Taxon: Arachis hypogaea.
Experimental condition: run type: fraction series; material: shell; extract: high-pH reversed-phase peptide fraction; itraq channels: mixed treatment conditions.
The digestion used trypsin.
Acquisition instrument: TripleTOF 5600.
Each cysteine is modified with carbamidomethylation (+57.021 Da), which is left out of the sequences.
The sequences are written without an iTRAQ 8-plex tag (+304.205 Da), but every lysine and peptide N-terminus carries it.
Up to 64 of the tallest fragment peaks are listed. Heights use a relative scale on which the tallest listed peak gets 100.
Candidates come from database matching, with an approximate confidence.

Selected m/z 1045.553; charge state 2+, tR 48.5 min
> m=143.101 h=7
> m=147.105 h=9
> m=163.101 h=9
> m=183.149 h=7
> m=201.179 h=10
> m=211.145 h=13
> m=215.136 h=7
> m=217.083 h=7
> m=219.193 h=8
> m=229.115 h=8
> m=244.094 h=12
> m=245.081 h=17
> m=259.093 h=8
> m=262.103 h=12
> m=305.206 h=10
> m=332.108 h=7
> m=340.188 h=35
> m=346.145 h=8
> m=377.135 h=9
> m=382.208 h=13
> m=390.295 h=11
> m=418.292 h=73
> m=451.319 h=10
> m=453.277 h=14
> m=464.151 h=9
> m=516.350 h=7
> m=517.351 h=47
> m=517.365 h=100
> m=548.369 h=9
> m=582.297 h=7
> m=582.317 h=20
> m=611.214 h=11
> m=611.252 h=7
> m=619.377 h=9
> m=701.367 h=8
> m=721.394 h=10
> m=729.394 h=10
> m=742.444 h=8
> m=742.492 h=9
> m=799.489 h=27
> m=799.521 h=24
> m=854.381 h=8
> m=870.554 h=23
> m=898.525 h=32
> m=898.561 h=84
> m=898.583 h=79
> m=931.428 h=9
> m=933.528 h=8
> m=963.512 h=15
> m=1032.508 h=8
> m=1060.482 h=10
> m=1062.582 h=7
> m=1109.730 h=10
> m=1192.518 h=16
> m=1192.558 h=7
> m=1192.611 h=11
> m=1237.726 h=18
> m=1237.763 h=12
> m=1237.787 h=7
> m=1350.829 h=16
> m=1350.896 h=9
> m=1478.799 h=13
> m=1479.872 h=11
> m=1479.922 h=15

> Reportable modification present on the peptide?
No.

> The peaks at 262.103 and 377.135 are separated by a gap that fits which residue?
Observed 115.032, residue mass 115.027, matched to aspartate (D).

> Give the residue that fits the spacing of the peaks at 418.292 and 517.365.
Observed 99.073, residue mass 99.068, matched to valine (V).

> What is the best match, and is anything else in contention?
IVPQGVPLEIEFSDEN
Confidence: high

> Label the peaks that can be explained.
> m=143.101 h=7 unknown
> m=147.105 h=9 unknown
> m=163.101 h=9 unknown
> m=183.149 h=7 unknown
> m=201.179 h=10 unknown
> m=211.145 h=13 unknown
> m=215.136 h=7 unknown
> m=217.083 h=7 unknown
> m=219.193 h=8 unknown
> m=229.115 h=8 unknown
> m=244.094 h=12 y2-H2O
> m=245.081 h=17 y2-NH3
> m=259.093 h=8 unknown
> m=262.103 h=12 y2
> m=305.206 h=10 unknown
> m=332.108 h=7 int(SDE)
> m=340.188 h=35 int(PLE)
> m=346.145 h=8 unknown
> m=377.135 h=9 y3
> m=382.208 h=13 int(VPQG)
> m=390.295 h=11 a1
> m=418.292 h=73 b1
> m=451.319 h=10 unknown
> m=453.277 h=14 unknown
> m=464.151 h=9 unknown
> m=516.350 h=7 unknown
> m=517.351 h=47 unknown
> m=517.365 h=100 b2
> m=548.369 h=9 unknown
> m=582.297 h=7 unknown
> m=582.317 h=20 unknown
> m=611.214 h=11 unknown
> m=611.252 h=7 unknown
> m=619.377 h=9 unknown
> m=701.367 h=8 unknown
> m=721.394 h=10 unknown
> m=729.394 h=10 unknown
> m=742.444 h=8 unknown
> m=742.492 h=9 unknown
> m=799.489 h=27 b5
> m=799.521 h=24 unknown
> m=854.381 h=8 unknown
> m=870.554 h=23 unknown
> m=898.525 h=32 unknown
> m=898.561 h=84 b6
> m=898.583 h=79 unknown
> m=931.428 h=9 unknown
> m=933.528 h=8 unknown
> m=963.512 h=15 unknown
> m=1032.508 h=8 unknown
> m=1060.482 h=10 unknown
> m=1062.582 h=7 unknown
> m=1109.730 h=10 unknown
> m=1192.518 h=16 y10
> m=1192.558 h=7 unknown
> m=1192.611 h=11 unknown
> m=1237.726 h=18 unknown
> m=1237.763 h=12 b9
> m=1237.787 h=7 unknown
> m=1350.829 h=16 b10
> m=1350.896 h=9 unknown
> m=1478.799 h=13 unknown
> m=1479.872 h=11 b11
> m=1479.922 h=15 unknown

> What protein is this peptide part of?
Uncharacterized protein (Ahy_B05g074259, A0A444YYC7), residues 103 to 118.

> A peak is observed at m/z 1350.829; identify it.
The ion observed at m/z 1350.829 is b10. It represents the first 10 residues (IVPQGVPLEI), charge 1+.

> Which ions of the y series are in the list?
y2, y3 and y10.

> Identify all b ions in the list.
b1, b2, b5, b6, b9, b10 and b11.